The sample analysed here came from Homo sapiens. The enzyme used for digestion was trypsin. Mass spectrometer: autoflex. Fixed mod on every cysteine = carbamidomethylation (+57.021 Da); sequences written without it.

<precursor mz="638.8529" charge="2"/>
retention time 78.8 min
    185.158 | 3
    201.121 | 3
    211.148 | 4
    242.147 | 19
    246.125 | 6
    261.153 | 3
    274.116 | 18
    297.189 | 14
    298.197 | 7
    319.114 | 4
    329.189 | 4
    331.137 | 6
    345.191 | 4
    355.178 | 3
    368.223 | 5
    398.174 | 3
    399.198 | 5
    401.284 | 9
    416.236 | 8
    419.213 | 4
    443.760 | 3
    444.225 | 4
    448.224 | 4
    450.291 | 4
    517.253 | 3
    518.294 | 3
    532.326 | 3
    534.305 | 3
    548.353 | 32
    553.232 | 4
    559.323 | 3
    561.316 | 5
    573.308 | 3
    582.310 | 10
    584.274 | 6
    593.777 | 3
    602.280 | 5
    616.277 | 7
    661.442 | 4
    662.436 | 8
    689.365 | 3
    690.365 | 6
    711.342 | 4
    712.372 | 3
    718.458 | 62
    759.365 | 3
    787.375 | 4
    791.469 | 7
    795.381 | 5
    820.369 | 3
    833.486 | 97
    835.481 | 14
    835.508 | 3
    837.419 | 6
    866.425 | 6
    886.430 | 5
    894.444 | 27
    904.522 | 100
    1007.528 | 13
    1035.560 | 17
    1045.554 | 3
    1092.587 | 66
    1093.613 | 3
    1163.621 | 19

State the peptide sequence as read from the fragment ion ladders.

The precursor sits at m/z 638.8529 with charge 2+, so the neutral mass is 1275.691 Da.

y ladder as read from the C-terminus, with water plus a proton (19.018) as the base:
y? 401.284: +382.266 = a stretch that the mass alone does not identify
y? 548.353: +147.069 = F
y? 661.442: +113.089 = L/I
y? 718.458: +57.016 = G
y? 833.486: +115.028 = D
y? 904.522: +71.036 = A
y? 1035.560: +131.038 = M
y? 1092.587: +57.027 = G
y? 1163.621: +71.034 = A
Gap from the last y ion to MH+: 113.08 = L/I

In the b series, reading runs from the N-terminus and begins at a proton (1.007):
b? 242.147: +241.140 = a gap that may be L/I + Q (this step gives no order)
b? 444.225: +202.078 = a gap that may be A + M, or D + S, or T + T (this step gives no order)
b? 616.277: +172.052 = a gap that may be D + G (this step gives no order)

Result: LAGMADGLF(382.266 Da), incomplete where a mass is shown. L stands for leucine or isoleucine, which have the same mass.

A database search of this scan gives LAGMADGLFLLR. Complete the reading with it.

- LLR: calculated 382.269, observed 382.266
The whole peptide comes to 1275.701 Da, against 1275.691 measured.

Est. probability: 0.99
Matched peaks: 242.147: b3 | 355.178: b4-H2O | 401.284: y3 | 443.760: y8-H2O(2+) | 444.225: b5 | 518.294: y9(2+) | 548.353: y4 | 573.308: y11-H2O(2+) | 582.310: y11(2+) | 616.277: b7 | 661.442: y5 | 711.342: b8-H2O | 718.458: y6 | 833.486: y7 | 904.522: y8 | 1035.560: y9 | 1092.587: y10 | 1163.621: y11